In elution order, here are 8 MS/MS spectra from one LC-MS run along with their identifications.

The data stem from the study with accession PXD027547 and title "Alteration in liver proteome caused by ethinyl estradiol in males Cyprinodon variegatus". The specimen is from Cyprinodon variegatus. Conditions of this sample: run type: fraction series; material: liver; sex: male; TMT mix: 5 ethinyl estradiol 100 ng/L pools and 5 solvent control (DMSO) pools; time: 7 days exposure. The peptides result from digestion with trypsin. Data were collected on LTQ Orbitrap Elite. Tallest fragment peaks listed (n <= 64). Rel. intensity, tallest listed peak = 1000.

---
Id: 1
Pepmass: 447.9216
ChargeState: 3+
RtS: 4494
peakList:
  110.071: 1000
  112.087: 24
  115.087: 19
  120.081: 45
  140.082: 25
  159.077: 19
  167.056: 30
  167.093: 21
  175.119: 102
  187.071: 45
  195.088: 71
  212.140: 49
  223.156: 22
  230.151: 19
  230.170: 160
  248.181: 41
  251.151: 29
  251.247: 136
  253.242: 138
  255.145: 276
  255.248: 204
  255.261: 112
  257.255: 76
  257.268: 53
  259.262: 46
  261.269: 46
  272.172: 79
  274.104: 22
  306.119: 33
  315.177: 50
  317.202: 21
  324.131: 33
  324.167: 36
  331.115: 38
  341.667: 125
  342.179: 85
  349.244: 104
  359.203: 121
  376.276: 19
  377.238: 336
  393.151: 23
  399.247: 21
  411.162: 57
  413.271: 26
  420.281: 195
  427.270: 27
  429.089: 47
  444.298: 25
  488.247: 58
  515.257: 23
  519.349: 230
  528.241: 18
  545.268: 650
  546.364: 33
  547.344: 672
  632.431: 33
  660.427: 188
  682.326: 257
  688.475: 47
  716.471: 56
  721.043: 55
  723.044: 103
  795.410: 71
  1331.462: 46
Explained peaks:
y1 +R: 175.119
y2 +P: 272.172
y3 +S: 359.203
y4 +E: 488.247
y5 +G: 545.268
y6 +H: 682.326
y6²⁺: 341.667
y7 +L: 795.410
b1 +[+229.1629]-F: 377.238
b3 +AV: 547.344
b4 +L: 660.427
b5²⁺ +H: 399.247
y2-NH3: 255.145
y3-NH3: 342.179
y5-NH3: 528.241
a1: 349.244
a2: 420.281
a3: 519.349
a4: 632.431
internal-GE-CO: 159.077
internal-HG-CO: 167.093
internal-GE: 187.071
internal-HG: 195.088
internal-LH-CO: 223.156
internal-LH: 251.151
internal-GES: 274.104
internal-HGE-H2O: 306.119
internal-HGE: 324.131
internal-HGES: 411.162
imm(H): 110.071
imm(R-NH3): 112.087
imm(F): 120.081
tag ion: 230.170
Proposed peptides:
1. [+229.1629]-FAVLHGESPR [99%]
Observed mass: 1340.743 Da
Residues the ladder does not order: A2-V3

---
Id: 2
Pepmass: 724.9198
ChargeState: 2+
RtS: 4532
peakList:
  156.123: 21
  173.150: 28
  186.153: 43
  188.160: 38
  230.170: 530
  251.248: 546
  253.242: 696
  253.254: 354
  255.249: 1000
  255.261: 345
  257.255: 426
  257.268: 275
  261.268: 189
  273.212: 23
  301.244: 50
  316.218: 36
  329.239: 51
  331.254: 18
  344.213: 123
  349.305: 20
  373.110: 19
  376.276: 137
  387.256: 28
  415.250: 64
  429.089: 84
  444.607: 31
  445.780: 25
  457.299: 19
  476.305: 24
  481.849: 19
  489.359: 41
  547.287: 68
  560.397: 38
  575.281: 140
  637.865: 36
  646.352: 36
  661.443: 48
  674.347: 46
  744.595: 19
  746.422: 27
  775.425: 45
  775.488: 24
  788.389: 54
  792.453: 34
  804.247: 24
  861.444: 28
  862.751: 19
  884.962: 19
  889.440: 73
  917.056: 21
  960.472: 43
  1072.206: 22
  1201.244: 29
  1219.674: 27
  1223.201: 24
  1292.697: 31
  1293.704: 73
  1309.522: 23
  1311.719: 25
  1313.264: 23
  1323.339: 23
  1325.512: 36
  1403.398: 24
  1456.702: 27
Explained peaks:
y1 +K[+229.1629]: 376.276
y2 +L: 489.359
y3 +A: 560.397
y4 +T: 661.443
y5 +N: 775.488
b1 +[+229.1629]-N: 344.213
b2 +A: 415.250
b3 +C[+57.0215]: 575.281
b4 +V: 674.347
b5 +N: 788.389
b6 +T: 889.440
b7 +A: 960.472
a1: 316.218
a2: 387.256
a3: 547.287
a4: 646.352
a6: 861.444
tag ion: 230.170
Proposed peptides:
1. [+229.1629]-NAC[+57.0215]VNTALK[+229.1629] [90%]
Observed mass: 1447.825 Da
Residues the ladder does not order: none

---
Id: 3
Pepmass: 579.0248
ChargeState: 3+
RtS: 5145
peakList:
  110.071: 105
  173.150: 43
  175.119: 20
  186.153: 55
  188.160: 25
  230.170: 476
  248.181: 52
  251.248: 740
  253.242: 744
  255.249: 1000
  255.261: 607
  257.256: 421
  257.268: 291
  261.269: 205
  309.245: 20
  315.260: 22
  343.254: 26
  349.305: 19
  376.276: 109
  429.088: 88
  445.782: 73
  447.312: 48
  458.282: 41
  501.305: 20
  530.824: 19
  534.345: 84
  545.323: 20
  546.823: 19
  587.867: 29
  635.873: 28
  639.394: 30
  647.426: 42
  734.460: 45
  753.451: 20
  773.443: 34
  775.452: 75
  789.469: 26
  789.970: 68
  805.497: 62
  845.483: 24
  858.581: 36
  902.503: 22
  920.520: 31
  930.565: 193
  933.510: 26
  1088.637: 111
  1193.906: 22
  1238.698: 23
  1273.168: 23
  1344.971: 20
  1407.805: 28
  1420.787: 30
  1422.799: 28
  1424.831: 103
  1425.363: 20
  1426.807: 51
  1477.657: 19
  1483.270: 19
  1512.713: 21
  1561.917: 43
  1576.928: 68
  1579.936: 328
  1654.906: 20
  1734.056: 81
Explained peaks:
y1 +K[+229.1629]: 376.276
y2 +A: 447.312
y3 +S: 534.345
y4 +L: 647.426
y5 +S: 734.460
y6 +A: 805.497
y7 +D: 920.520
y8²⁺ +K[+229.1629]: 639.394
b1 +[+229.1629]-L: 343.254
b2 +D: 458.282
b4 +K[+229.1629]D: 930.565
b5²⁺ +A: 501.305
b6 +S: 1088.637
b8-H2O²⁺: 635.873
a1: 315.260
tag ion: 230.170
Proposed peptides:
1. [+229.1629]-LDK[+229.1629]DASLSAK[+229.1629] [90%]
Observed mass: 1734.053 Da
Residues the ladder does not order: none

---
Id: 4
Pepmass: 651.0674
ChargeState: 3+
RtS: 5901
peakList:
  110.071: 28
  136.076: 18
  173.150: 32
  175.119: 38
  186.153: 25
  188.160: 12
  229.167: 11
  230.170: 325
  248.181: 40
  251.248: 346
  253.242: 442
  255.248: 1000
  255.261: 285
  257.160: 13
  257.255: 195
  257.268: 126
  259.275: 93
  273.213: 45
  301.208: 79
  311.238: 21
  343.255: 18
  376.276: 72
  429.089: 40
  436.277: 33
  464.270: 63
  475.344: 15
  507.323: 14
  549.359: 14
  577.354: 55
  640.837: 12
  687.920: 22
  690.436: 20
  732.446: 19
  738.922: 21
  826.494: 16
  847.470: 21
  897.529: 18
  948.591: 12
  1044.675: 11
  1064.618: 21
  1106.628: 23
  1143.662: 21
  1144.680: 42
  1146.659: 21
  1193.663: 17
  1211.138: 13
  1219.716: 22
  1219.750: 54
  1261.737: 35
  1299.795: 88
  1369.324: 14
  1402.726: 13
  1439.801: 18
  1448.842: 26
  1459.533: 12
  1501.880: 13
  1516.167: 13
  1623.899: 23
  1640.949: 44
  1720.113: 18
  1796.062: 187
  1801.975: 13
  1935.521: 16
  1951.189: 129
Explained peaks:
y1 +K[+229.1629]: 376.276
y2 +V: 475.344
y4 +EQ: 732.446
y5 +D: 847.470
y8²⁺ +LGK[+229.1629]: 687.920
b1 +[+229.1629]-A: 301.208
b2 +Y: 464.270
b3 +L: 577.354
b4 +L: 690.436
b7 +GK[+229.1629]D: 1219.750
b9²⁺ +EQ: 738.922
a1: 273.213
a2: 436.277
a3: 549.359
prec: 1951.189
imm(Y): 136.076
tag ion: 230.170
Proposed peptides:
1. [+229.1629]-AYLLGK[+229.1629]DEQVK[+229.1629] [90%]
Observed mass: 1950.180 Da
Residues the ladder does not order: G5-K6, E8-Q9

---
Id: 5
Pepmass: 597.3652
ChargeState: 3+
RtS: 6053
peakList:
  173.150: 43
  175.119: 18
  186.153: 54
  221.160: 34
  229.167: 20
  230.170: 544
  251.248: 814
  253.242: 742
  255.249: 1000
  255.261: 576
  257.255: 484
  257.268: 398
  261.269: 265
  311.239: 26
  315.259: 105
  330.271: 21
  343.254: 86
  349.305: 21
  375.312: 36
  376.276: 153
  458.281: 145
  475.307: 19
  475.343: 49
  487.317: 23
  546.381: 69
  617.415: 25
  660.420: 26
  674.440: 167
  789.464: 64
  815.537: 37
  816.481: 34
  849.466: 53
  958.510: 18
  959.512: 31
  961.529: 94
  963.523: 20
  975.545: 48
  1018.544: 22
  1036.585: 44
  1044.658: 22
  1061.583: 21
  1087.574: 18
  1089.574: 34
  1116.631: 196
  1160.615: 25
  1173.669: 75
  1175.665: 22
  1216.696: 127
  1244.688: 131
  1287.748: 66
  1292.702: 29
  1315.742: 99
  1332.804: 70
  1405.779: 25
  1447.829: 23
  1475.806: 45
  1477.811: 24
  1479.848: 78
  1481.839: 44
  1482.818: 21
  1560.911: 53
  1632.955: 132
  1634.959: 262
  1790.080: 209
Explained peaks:
y1 +K[+229.1629]: 376.276
y2 +V: 475.343
y3 +A: 546.381
y4 +A: 617.415
y5 +G: 674.440
y6 +D: 789.464
y7 +W: 975.545
y8 +K[+229.1629]: 1332.804
y9 +D: 1447.829
b1 +[+229.1629]-I: 343.254
b2 +D: 458.281
b3 +K[+229.1629]: 815.537
b6 +WDG: 1173.669
b8 +AA: 1315.742
y7-NH3: 958.510
a1: 315.259
a8: 1287.748
prec: 1790.080
tag ion: 230.170
Proposed peptides:
1. [+229.1629]-IDK[+229.1629]WDGAAVK[+229.1629] [99%]
Observed mass: 1789.074 Da
Residues the ladder does not order: none

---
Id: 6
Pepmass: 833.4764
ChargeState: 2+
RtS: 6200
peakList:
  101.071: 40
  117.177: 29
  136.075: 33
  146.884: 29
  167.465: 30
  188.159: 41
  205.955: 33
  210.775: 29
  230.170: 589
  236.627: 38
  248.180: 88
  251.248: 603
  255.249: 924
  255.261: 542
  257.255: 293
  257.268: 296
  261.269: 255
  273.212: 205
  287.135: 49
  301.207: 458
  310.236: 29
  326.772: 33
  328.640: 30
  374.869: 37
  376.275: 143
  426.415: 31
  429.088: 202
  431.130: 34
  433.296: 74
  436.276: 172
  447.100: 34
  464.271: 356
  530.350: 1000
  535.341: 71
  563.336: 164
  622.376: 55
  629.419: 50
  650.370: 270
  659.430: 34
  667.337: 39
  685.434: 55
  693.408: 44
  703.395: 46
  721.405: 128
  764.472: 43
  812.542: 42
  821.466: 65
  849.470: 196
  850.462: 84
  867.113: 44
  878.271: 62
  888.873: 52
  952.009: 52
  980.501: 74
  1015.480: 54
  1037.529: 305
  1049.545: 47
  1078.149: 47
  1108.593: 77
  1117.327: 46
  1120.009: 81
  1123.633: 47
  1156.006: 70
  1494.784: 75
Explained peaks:
y1 +K[+229.1629]: 376.275
y2 +G: 433.296
y3 +P: 530.350
y4 +V: 629.419
b1 +[+229.1629]-A: 301.207
b2 +Y: 464.271
b3 +V: 563.336
b4 +S: 650.370
b5 +A: 721.405
b6 +Q: 849.470
b7 +M: 980.501
b8 +G: 1037.529
b5-H2O: 703.395
a1: 273.212
a2: 436.276
a3: 535.341
a4: 622.376
a5: 693.408
a6: 821.466
internal-SAQ: 287.135
imm(Q): 101.071
imm(Y): 136.075
tag ion: 230.170
Proposed peptides:
1. [+229.1629]-AYVSAQMGVPGK[+229.1629] [99%]
Observed mass: 1664.938 Da
Residues the ladder does not order: none

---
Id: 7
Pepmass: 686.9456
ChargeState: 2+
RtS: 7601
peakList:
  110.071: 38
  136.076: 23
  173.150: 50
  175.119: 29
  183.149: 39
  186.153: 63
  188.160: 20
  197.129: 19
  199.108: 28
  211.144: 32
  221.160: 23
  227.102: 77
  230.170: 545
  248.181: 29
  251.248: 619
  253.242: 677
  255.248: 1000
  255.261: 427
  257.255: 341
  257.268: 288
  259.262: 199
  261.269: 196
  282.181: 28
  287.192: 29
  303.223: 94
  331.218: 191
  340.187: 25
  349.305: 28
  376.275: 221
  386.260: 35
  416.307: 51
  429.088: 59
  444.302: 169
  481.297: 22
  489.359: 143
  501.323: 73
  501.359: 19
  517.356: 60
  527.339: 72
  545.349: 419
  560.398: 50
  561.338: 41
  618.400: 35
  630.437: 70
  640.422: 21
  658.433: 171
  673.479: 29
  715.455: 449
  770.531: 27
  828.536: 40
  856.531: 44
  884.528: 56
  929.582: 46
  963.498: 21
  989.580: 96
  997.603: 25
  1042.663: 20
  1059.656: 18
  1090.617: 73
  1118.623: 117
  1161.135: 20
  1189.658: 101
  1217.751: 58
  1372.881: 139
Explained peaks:
y1 +K[+229.1629]: 376.275
y2 +I: 489.359
y3 +E: 618.400
y4 +P: 715.455
y5 +L: 828.536
y6 +T: 929.582
y7 +L: 1042.663
b1 +[+229.1629]-T: 331.218
b2 +L: 444.302
b3 +T: 545.349
b4 +L: 658.433
b6 +PE: 884.528
b7 +I: 997.603
b3-H2O: 527.339
b4-H2O: 640.422
a1: 303.223
a2: 416.307
a3: 517.356
a4: 630.437
a6: 856.531
prec: 1372.881
internal-LPE: 340.187
tag ion: 230.170
Proposed peptides:
1. [+229.1629]-TLTLPEIK[+229.1629] [99%]
Observed mass: 1371.877 Da
Residues the ladder does not order: none

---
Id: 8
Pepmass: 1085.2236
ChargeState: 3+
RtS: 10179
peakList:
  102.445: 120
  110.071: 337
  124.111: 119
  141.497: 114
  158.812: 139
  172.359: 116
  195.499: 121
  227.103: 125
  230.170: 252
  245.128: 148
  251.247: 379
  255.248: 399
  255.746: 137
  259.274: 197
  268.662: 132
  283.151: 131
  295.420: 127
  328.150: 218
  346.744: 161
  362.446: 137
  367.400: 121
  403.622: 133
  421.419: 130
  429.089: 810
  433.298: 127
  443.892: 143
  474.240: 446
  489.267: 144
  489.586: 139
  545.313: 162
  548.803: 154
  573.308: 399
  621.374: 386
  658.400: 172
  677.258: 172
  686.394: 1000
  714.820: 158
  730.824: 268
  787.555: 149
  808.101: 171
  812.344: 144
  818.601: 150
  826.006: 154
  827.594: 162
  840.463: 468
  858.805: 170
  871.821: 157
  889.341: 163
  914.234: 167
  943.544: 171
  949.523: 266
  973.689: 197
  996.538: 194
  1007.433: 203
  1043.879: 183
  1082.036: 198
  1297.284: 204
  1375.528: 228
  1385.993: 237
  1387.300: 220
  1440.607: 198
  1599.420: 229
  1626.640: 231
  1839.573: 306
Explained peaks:
y2 +GK[+229.1629]: 433.298
y4 +ST: 621.374
b2 +[+229.1629]-ED: 474.240
b3 +V: 573.308
b4 +L: 686.394
b6 +PG: 840.463
b7²⁺ +H: 489.267
a3: 545.313
a4: 658.400
internal-PET: 328.150
imm(H): 110.071
tag ion: 230.170
Proposed peptides:
1. [+229.1629]-EDVLPGHFPETINM[+15.9949]PFTSFLDSTGK[+229.1629] [90%]
Observed mass: 3252.649 Da
Residues the ladder does not order: E1-D2, P5-G6, F8-D21, S22-T23, G24-K25